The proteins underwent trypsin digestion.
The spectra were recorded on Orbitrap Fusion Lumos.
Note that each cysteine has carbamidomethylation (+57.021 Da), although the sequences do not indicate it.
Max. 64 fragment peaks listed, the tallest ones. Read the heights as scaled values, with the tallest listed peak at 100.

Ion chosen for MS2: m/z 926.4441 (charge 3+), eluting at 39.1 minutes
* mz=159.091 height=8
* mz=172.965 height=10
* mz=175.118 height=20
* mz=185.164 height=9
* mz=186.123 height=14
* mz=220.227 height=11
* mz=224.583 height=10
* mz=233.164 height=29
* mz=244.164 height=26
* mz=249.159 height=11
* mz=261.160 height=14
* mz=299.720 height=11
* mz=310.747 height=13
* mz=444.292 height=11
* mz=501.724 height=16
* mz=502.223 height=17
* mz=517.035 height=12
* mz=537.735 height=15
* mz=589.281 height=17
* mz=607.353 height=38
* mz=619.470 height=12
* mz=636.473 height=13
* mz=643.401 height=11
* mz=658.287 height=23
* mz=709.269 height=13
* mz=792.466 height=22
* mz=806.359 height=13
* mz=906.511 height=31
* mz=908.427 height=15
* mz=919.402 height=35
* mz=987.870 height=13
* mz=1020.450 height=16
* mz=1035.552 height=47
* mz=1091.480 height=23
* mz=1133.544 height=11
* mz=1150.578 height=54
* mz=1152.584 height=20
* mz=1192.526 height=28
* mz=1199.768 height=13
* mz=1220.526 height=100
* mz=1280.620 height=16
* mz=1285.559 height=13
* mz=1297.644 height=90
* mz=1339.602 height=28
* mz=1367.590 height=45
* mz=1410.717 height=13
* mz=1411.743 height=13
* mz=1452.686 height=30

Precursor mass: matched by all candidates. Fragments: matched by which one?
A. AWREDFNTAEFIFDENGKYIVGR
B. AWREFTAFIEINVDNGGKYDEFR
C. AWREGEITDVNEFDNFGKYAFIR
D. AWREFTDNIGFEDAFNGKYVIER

It is A, AWREDFNTAEFIFDENGKYIVGR.

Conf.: very strong, 99%
Ion assignments: y1 at 175.118 | y4 at 444.292 | y5 at 607.353 | y7 at 792.466 | y8 at 906.511 | y9 at 1035.552 | y10 at 1150.578 | y11 at 1297.644 | y12 at 1410.717 | b5 at 658.287 | b7 at 919.402 | b8 at 1020.450 | b9 at 1091.480 | b10 at 1220.526 | b11 at 1367.590 | y10-NH3 at 1133.544 | y11-NH3 at 1280.620 | b8-H2O 2+ at 501.724 | b9-NH3 2+ at 537.735 | a10 at 1192.526 | a11 at 1339.602 | int. GK at 186.123 | int. FI-CO at 233.164 | int. FI at 261.160 | immonium W at 159.091 | b8-H2O 2+ 13C at 502.223